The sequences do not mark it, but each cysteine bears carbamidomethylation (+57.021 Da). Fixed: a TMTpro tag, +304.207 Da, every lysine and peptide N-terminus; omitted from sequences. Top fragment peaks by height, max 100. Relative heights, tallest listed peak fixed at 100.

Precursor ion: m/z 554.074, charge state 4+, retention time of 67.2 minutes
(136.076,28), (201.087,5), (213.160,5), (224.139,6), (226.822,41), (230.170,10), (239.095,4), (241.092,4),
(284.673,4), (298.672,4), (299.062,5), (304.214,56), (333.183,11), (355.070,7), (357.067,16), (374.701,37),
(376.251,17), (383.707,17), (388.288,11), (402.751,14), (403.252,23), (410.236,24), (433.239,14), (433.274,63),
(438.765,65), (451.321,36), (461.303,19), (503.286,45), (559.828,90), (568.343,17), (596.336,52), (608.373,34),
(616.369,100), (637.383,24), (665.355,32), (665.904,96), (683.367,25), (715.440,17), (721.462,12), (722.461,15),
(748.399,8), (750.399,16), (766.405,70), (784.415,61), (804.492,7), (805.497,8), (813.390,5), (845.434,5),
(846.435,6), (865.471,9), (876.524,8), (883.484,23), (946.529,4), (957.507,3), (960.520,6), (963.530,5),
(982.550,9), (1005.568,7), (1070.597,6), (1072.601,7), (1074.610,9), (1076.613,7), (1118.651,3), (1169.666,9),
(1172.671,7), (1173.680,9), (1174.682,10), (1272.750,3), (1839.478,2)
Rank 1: AGYSTVVLIEGPDKR, probability 99%
PTMs: only the fixed ones; Chemical formula: C87[13C]14H167N21[15N]4O29; Monoisotopic mass: 2212.2713 Da; Cleavages seen: 11 of 14; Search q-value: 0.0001; Species: Bdellovibrio bacteriovorus; Observed mass: 2212.267 Da; Residues the ladder does not order: G11-D13, K14-R15
Annotated peaks:
304.214 → y(2) 2+
876.524 → y(5)
438.765 → y(5) 2+
1005.568 → y(6)
503.286 → y(6) 2+
1118.651 → y(7)
559.828 → y(7) 2+
616.369 → y(8) 2+
665.904 → y(9) 2+
715.440 → y(10) 2+
376.251 → b(1)
433.274 → b(2)
596.336 → b(3)
683.367 → b(4)
784.415 → b(5)
883.484 → b(6)
982.550 → b(7)
665.355 → b(4)-H2O
766.405 → b(5)-H2O
865.471 → b(6)-H2O
568.343 → a(3)
213.160 → VL internal
136.076 → Imm-Y

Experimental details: In terms of species, the sample is from Bdellovibrio bacteriovorus HD100. Recorded for this sample: strain: HD100 and K-12 MG1655; material: cell pellet; genotype: wild type; medium: Ca/HEPES buffer. Proteins were digested with trypsin. The experiment used Orbitrap Fusion Lumos as its mass spectrometer.